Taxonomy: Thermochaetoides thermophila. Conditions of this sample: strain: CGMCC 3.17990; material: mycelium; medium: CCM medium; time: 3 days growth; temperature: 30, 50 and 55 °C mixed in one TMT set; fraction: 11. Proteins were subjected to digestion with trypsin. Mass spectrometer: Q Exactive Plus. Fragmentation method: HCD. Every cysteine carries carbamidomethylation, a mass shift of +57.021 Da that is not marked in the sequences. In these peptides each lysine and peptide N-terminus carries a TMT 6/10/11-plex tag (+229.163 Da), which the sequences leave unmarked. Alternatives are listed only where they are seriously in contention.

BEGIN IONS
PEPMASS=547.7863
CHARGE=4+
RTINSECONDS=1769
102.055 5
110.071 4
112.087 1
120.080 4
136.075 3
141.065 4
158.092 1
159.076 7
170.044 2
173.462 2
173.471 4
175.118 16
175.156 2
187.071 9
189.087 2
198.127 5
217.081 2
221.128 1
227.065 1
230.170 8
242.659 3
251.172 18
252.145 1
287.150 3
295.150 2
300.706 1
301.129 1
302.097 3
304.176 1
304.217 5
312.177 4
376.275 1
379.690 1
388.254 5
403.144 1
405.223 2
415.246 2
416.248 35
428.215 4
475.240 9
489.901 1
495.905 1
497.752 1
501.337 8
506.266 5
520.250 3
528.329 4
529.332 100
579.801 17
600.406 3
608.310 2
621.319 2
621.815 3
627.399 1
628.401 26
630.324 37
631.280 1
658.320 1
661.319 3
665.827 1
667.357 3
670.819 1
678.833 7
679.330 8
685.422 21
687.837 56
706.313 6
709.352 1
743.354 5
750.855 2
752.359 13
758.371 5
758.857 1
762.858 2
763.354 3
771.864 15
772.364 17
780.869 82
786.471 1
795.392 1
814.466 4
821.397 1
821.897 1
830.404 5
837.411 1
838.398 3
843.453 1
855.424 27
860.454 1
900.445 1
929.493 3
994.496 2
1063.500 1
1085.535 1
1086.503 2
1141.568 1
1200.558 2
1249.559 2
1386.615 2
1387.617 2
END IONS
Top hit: WLVGEDTFRPPWYHR
Assignment confidence: confident
Mods: only the fixed ones
Error: -2.6 ppm
Intensity explained: 85%
Backbone bonds with an ion: 14 of 14
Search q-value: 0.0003
Identified fragments: 102.055 is immonium E, 110.071 is immonium H, 112.087 is immonium R-NH3, 120.080 is immonium F, 136.075 is immonium Y, 158.092 is y1-NH3, 159.076 is int. GE-CO, 175.118 is y1, 187.071 is int. GE, 189.087 is int. DT-CO, 217.081 is int. DT, 230.170 is cleaved tag, 295.150 is y2-NH3, 301.129 is int. YH, 302.097 is int. GED, 304.176 is int. FR, 312.177 is y2, 379.690 is y5++, 388.254 is a1, 403.144 is int. GEDT, 405.223 is int. TFR, 416.248 is b1, 428.215 is y6++, 475.240 is y3, 497.752 is y7-NH3++, 501.337 is a2, 506.266 is y7++, 520.250 is int. DTFR, 529.332 is b2, 579.801 is y8++, 600.406 is a3, 621.319 is y9-H2O++, 621.815 is y9-NH3++, 628.401 is b3, 630.324 is y9++, 661.319 is y4, 667.357 is b9++, 678.833 is y10-H2O++, 679.330 is y10-NH3++, 685.422 is b4, 687.837 is y10++, 743.354 is y11-H2O++, 752.359 is y11++, 758.371 is y5, 771.864 is y12-H2O++, 772.364 is y12-H2O++ isotope, 780.869 is y12++, 786.471 is a5, 814.466 is b5, 821.397 is y13-H2O++, 821.897 is y13-NH3++, 830.404 is y13++, 838.398 is y6-NH3, 855.424 is y6, 929.493 is b6, 994.496 is y7-NH3, 1141.568 is y8-NH3